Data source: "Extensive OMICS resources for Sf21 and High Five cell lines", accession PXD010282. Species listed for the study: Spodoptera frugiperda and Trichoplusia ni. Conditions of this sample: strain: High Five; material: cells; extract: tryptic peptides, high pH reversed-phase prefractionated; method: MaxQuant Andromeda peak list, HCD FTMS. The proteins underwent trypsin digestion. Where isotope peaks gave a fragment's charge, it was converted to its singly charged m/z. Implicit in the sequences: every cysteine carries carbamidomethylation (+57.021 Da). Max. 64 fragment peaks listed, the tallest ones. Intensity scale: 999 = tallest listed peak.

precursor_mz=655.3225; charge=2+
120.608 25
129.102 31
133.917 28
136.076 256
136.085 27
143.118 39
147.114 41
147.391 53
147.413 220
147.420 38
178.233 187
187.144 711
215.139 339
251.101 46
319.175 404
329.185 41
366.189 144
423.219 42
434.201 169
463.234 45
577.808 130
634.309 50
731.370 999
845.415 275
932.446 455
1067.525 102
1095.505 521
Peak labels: 319.175 [y_3]; 434.201 [y_4]; 731.370 [y_7]; 366.189 [y_7++]; 845.415 [y_8]; 932.446 [y_9]; 1095.505 [y_10]; 215.139 [b_2]; 187.144 [a_2]; 251.101 [int YS]; 136.076 [imm(Y)]
Assignment: TIYSNPSIN[Deamidated]GSR
Estimated confidence: 0.65
Other candidates: TLYSNPSIN[Deamidated]GSR, 0.30